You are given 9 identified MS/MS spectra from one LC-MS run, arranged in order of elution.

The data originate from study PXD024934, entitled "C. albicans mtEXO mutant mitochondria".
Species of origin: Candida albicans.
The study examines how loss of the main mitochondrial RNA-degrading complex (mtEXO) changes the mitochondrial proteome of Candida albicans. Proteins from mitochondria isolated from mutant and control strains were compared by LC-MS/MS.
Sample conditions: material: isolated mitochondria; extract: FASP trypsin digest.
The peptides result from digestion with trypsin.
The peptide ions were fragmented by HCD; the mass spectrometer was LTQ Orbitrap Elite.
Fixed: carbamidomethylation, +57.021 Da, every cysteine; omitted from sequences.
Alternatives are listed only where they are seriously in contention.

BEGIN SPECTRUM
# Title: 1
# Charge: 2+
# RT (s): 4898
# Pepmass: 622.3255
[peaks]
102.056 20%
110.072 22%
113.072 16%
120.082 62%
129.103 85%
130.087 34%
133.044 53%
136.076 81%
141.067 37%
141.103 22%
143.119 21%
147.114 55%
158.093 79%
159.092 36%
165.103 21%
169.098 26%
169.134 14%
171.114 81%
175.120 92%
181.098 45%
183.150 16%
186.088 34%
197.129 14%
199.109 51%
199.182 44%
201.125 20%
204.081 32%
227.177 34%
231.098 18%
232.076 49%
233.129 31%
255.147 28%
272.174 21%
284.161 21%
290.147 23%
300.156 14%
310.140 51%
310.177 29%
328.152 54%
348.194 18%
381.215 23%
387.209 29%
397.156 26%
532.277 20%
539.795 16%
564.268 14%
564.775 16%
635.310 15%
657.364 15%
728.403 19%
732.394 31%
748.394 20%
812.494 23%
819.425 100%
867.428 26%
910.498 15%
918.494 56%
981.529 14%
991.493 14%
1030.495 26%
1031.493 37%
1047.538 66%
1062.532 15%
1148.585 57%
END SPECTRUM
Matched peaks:
* 147.11 = y1+ +K
* 310.18 = y2+ +Y
* 381.22 = y3+ +A
* 657.36 = y5+ +YL
* 728.40 = y6+ +A
* 186.09 = b2+ +NA
* 129.10 = y1-H2O+
* 130.09 = y1-NH3+
* 158.09 = a2+
* 136.08 = Imm-Y
Peptide: NATDLAYLAYK at M+1 (strong, 90%)
Formula: C57H87N13O18; Calculated mass: 1241.6292 Da; Matched intensity: 21%; Backbone bonds with an ion: 6 of 10; Measured neutral mass: 1242.636 Da (M+1 peak)

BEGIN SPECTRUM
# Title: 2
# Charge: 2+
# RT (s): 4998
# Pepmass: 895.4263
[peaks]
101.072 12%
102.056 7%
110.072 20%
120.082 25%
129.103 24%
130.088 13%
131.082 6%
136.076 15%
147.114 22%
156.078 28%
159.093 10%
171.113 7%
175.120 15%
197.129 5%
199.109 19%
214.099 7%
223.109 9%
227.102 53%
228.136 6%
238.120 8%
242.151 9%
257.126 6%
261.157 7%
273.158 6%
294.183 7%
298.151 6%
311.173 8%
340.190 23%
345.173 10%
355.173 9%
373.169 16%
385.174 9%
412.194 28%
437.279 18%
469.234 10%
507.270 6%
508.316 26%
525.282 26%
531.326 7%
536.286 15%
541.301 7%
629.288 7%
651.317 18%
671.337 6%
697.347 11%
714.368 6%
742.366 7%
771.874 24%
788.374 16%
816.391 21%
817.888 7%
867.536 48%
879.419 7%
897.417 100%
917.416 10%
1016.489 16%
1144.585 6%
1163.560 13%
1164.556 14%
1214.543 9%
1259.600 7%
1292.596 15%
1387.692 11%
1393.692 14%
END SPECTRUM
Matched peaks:
* 147.11 = y1+ +K
* 294.18 = y2+ +F
* 536.29 = y5+ +GAN
* 651.32 = y6+ +N(deam)
* 788.37 = y7+ +H
* 917.42 = y8+ +E
* 1016.49 = y9+ +V
* 1163.56 = y10+ +F
* 1292.60 = y11+ +E
* 816.39 = y14++ +PEI
* 385.17 = b4+
* 129.10 = y1-H2O+
* 130.09 = y1-NH3+
* 238.12 = b3-H2O+
* 131.08 = a2+
* 228.14 = a3+
* 340.19 = int(PEI)
* 469.23 = int(PEIE)
* 102.06 = Imm-E
* 110.07 = Imm-H
* 120.08 = Imm-F
* 1164.56 = y10+ isotope
Peptide: GTPEIEFVEHN(deam)GANFK (very strong, 99%)
Formula: C80H116N20O27; Calculated mass: 1788.8319 Da; Precursor mass error: +3.4 ppm; Matched intensity: 33%; Backbone bonds with an ion: 11 of 15; Measured neutral mass: 1788.838 Da

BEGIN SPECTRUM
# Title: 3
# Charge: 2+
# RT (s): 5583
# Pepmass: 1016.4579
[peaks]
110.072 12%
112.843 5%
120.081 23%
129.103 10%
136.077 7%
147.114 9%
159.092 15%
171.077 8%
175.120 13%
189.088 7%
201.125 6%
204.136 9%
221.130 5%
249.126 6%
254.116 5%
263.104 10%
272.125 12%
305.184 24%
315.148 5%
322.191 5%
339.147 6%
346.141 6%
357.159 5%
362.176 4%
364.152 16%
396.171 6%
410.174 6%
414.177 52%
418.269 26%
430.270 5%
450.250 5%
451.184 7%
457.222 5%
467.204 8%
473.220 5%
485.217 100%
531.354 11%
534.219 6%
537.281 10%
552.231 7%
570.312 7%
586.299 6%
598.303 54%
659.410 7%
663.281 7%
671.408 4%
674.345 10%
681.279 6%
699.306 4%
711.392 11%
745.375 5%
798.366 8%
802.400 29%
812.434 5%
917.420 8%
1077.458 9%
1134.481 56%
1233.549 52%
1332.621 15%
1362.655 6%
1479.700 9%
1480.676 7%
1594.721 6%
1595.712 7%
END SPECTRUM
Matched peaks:
* 175.12 = y1+ +R
* 322.19 = y2+ +F
* 450.25 = y3+ +Q
* 537.28 = y4+ +S
* 674.35 = y5+ +H
* 745.38 = y6+ +A
* 802.40 = y7+ +G
* 917.42 = y8+ +D
* 1077.46 = y9+ +C
* 1134.48 = y10+ +G
* 1233.55 = y11+ +V
* 1332.62 = y12+ +V
* 1479.70 = y13+ +F
* 1594.72 = y14+ +D
* 189.09 = b2+ +TS
* 552.23 = b5+ +TFD
* 699.31 = b6+ +F
* 798.37 = b7+ +V
* 171.08 = b2-H2O+
* 272.13 = b3-H2O+
* 534.22 = b5-H2O+
* 681.28 = b6-H2O+
* 346.14 = int(TFD-H2O)
* 362.18 = int(DFV)
* 364.15 = int(TFD)
* 410.17 = int(FDF)
* 451.18 = int(STFD)
* 110.07 = Imm-H
* 120.08 = Imm-F
* 1595.71 = y14+ isotope
Peptide: TSTFDFVVGCDGAHSQFR at M+1 (very strong, 99%)
Formula: C88H127N25O29S; Calculated mass: 2029.8952 Da; Matched intensity: 45%; Backbone bonds with an ion: 15 of 17; Measured neutral mass: 2030.901 Da (M+1 peak)

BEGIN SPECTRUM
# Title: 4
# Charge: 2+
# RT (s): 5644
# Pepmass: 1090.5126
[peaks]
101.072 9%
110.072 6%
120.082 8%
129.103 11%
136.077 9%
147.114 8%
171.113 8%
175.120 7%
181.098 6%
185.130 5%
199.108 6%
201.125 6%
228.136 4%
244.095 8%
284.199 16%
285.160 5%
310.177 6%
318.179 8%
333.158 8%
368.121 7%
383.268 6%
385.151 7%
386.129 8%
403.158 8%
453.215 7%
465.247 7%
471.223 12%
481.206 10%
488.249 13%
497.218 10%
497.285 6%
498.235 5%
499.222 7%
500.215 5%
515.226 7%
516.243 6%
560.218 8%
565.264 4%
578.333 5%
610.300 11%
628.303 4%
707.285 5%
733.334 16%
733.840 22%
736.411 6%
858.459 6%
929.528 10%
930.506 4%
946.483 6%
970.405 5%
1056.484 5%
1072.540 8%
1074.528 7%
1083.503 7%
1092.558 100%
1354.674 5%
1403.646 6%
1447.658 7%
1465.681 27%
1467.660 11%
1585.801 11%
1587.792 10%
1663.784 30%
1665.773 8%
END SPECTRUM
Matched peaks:
* 147.11 = y1+ +K
* 310.18 = y2+ +Y
* 1465.68 = y13+
* 733.33 = y13++
* 1663.78 = y15+ +PT
* 403.16 = b5+
* 516.24 = b6+ +I
* 129.10 = y1-H2O+
* 1447.66 = y13-H2O+
* 385.15 = b5-H2O+
* 386.13 = b5-NH3+
* 498.24 = b6-H2O+
* 499.22 = b6-NH3+
* 488.25 = a6+
* 136.08 = Imm-Y
* 733.84 = y13++ isotope
Peptide: SGSNGIPTPPSESDLEDSVYK at M+1 (strong, 90%)
Formula: C92H143N23O38; Calculated mass: 2177.9964 Da; Matched intensity: 30%; Backbone bonds with an ion: 5 of 20; Measured neutral mass: 2179.011 Da (M+1 peak)

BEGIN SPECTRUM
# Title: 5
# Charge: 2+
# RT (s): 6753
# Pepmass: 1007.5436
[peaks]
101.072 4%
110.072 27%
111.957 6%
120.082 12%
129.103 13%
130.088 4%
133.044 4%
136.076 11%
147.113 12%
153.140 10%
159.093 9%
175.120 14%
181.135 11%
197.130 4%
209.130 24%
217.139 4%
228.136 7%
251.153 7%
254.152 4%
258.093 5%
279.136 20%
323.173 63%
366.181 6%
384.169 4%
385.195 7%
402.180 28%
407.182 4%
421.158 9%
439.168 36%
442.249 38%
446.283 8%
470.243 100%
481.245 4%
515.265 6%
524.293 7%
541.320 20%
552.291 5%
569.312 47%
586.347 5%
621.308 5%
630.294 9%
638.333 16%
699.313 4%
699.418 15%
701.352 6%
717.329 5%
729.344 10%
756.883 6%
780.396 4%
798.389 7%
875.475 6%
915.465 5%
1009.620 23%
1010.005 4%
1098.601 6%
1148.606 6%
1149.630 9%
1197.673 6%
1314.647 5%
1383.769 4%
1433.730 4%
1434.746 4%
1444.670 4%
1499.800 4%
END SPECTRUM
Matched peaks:
* 147.11 = y1+ +K
* 446.28 = y3+ +WI
* 699.42 = y6+ +PGV
* 1098.60 = y10+
* 1197.67 = y11+ +V
* 1383.77 = y13+ +SV
* 402.18 = b3+ +TYH
* 515.27 = b4+ +L
* 630.29 = b5+ +D
* 717.33 = b6+ +S
* 915.47 = b8+ +VV
* 1314.65 = b12+
* 129.10 = y1-H2O+
* 130.09 = y1-NH3+
* 384.17 = b3-H2O+
* 699.31 = b6-H2O+
* 798.39 = b7-H2O+
* 254.15 = int(PGV)
* 366.18 = int(HLD)
* 110.07 = Imm-H
* 136.08 = Imm-Y
* 159.09 = Imm-W
Peptide: TYHLDSVVGVENPGVWIK at M+1 (strong, 90%)
Formula: C93H141N23O27; Calculated mass: 2012.0367 Da; Matched intensity: 25%; Backbone bonds with an ion: 9 of 17; Measured neutral mass: 2013.073 Da (M+1 peak)

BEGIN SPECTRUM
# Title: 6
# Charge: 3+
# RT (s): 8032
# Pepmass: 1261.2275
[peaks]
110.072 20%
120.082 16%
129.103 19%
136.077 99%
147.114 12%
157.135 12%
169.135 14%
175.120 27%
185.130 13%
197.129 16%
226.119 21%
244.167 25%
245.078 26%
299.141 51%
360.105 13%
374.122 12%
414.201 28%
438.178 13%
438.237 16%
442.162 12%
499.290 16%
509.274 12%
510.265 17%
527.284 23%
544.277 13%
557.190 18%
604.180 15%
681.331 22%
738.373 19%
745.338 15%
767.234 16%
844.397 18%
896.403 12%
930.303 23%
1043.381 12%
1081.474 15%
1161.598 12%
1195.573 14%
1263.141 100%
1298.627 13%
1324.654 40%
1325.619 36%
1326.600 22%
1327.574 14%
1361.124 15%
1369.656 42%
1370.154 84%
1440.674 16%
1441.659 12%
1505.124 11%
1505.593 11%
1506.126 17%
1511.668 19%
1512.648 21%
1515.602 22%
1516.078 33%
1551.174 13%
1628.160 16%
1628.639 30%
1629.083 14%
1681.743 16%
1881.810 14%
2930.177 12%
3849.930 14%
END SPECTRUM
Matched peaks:
* 147.11 = y1+ +K
* 244.17 = y2+ +P
* 544.28 = y5+ +NGE
* 681.33 = y6+ +H
* 844.40 = y7+ +Y
* 1511.67 = y13+
* 1681.74 = y15+ +GL
* 1369.66 = y26++
* 442.16 = b3+ +YYD
* 557.19 = b4+ +D
* 930.30 = b7+ +EDE
* 1043.38 = b8+ +I
* 129.10 = y1-H2O+
* 896.40 = y16-H2O++
* 1361.12 = y26-NH3++
* 299.14 = a2+
* 360.11 = int(DDE)
* 374.12 = int(EDE)
* 438.18 = int(HNGE)
* 110.07 = Imm-H
* 120.08 = Imm-F
* 136.08 = Imm-Y
* 1370.15 = y26++ isotope
Peptide: YYDDEDEIPVSTSASDLAQGLADGNFYYHNGEPK at M+1 (strong, 85%)
Formula: C166H234N40O62; Calculated mass: 3779.6387 Da; Matched intensity: 41%; Backbone bonds with an ion: 11 of 33; Measured neutral mass: 3780.661 Da (M+1 peak)

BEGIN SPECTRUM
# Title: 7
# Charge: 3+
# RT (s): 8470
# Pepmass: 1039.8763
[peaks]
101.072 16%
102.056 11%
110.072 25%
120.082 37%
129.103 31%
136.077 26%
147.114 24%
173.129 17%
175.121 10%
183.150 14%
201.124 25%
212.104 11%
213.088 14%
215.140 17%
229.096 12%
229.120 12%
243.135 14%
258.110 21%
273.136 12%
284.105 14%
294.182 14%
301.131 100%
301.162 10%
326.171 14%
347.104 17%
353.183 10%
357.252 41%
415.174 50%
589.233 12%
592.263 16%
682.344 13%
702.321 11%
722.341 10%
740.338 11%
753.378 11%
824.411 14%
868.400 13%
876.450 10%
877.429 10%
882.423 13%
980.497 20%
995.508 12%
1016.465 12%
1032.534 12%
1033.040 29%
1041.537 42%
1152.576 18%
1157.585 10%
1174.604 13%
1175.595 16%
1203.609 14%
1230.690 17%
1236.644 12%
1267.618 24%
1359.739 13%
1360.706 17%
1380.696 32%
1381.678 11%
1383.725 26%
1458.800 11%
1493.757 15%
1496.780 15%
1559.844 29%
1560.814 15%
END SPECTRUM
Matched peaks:
* 147.11 = y1+ +K
* 357.25 = y3+ +PL
* 1230.69 = y11+
* 1359.74 = y12+ +E
* 1458.80 = y13+ +V
* 1559.84 = y14+ +T
* 301.13 = b2+ +YH
* 415.17 = b3+ +N
* 740.34 = b6+ +PDI
* 868.40 = b7+ +Q
* 722.34 = b12++
* 129.10 = y1-H2O+
* 273.14 = a2+
* 326.17 = int(PDI)
* 101.07 = Imm-Q
* 102.06 = Imm-E
* 110.07 = Imm-H
* 120.08 = Imm-F
* 136.08 = Imm-Y
Peptide: YHNPDIQFTVNNITVESESELSKLPLK at M+2 (strong, 90%)
Formula: C139H219N35O46; Calculated mass: 3114.5873 Da; Matched intensity: 41%; Backbone bonds with an ion: 11 of 26; Measured neutral mass: 3116.607 Da (M+2 peak)

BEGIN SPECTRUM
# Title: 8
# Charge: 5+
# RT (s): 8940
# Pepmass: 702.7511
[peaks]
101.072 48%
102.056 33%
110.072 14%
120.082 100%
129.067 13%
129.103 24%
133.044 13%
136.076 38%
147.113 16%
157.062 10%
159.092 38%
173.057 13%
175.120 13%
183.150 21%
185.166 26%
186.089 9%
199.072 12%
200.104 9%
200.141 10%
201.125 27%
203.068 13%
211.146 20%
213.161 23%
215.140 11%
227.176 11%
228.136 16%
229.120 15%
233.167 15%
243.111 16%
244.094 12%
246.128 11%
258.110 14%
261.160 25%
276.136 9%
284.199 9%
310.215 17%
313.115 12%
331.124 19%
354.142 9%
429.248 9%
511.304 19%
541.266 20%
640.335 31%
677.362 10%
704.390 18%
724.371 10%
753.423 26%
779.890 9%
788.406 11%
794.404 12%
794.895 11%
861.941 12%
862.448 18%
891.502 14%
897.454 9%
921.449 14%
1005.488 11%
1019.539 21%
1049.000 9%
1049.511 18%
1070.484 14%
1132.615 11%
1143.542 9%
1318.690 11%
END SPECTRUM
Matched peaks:
* 147.11 = y1+ +K
* 261.16 = y2+ +N
* 511.30 = y4+ +HL
* 1019.54 = y8+
* 1132.62 = y9+ +I
* 1318.69 = y10+ +W
* 724.37 = y11++ +E
* 788.41 = y12++ +Q
* 861.94 = y13++ +F
* 897.45 = y14++ +A
* 1005.49 = y16++ +SE
* 1049.00 = y17++ +S
* 203.07 = b2+ +SD
* 331.12 = b3+ +Q
* 541.27 = b5+ +PI
* 640.34 = b6+ +V
* 753.42 = b7+ +L
* 129.10 = y1-H2O+
* 779.89 = y12-NH3++
* 313.12 = b3-H2O+
* 183.15 = int(PI-CO)
* 185.17 = int(IV-CO)
* 186.09 = int(GQ)
* 200.14 = int(LN-CO)
* 201.13 = int(VE-CO)
* 211.15 = int(PI)
* 213.16 = int(IV)
* 228.14 = int(LN)
* 229.12 = int(VE)
* 243.11 = int(GGQ)
* 244.09 = int(DQ)
* 258.11 = int(QE)
* 276.14 = int(FQ)
* 310.22 = int(PIV)
* 101.07 = Imm-Q
* 102.06 = Imm-E
* 110.07 = Imm-H
* 120.08 = Imm-F
* 159.09 = Imm-W
* 862.45 = y13++ isotope
* 1049.51 = y17++ isotope
Peptide: SDQPIVLVEGGQSTSSEAFQEWIEELHHLNK at M+2 (very strong, 98%)
Formula: C154H235N41O53; Calculated mass: 3506.6954 Da; Matched intensity: 73%; Backbone bonds with an ion: 17 of 30; Measured neutral mass: 3508.719 Da (M+2 peak)

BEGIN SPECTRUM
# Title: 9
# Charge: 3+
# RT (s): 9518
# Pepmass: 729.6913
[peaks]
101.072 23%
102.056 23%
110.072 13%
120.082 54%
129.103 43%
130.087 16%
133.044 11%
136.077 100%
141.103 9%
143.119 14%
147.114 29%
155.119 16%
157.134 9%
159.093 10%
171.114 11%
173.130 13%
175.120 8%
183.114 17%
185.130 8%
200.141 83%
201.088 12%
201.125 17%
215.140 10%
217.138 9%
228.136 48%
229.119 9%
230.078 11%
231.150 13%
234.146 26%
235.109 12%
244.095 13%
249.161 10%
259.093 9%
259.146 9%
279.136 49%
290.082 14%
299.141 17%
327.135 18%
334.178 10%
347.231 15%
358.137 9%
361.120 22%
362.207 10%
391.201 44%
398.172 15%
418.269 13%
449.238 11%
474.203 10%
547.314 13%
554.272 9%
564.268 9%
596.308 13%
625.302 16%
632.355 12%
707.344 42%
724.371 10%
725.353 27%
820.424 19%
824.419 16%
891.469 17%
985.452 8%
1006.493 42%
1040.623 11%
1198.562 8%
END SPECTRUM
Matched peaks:
* 147.11 = y1+ +K
* 234.15 = y2+ +S
* 347.23 = y3+ +L
* 418.27 = y4+ +A
* 547.31 = y5+ +E
* 707.34 = y6+ +C
* 820.42 = y7+ +L
* 891.47 = y8+ +A
* 1006.49 = y9+ +D
* 228.14 = b2+ +NL
* 391.20 = b3+ +Y
* 625.30 = b5+ +YA
* 724.37 = b6+ +V
* 129.10 = y1-H2O+
* 130.09 = y1-NH3+
* 201.13 = y4-NH3++
* 200.14 = a2+
* 143.12 = int(AV-CO)
* 157.13 = int(AL-CO)
* 171.11 = int(AV)
* 185.13 = int(AL)
* 201.09 = int(EA)
* 230.08 = int(DN)
* 235.11 = int(YA)
* 244.10 = int(QD)
* 290.08 = int(CE)
* 299.14 = int(YY-CO)
* 327.14 = int(YY)
* 334.18 = int(YAV)
* 358.14 = int(QDN)
* 361.12 = int(CEA)
* 398.17 = int(YYA)
* 474.20 = int(ALCE)
* 101.07 = Imm-Q
* 102.06 = Imm-E
* 133.04 = Imm-C(cam)
* 136.08 = Imm-Y
Peptide: NLYYAVQDNVDALCEALSK at M+1 (very strong, 98%)
Formula: C95H148N24O33S; Calculated mass: 2185.0361 Da; Matched intensity: 69%; Backbone bonds with an ion: 13 of 18; Measured neutral mass: 2186.052 Da (M+1 peak)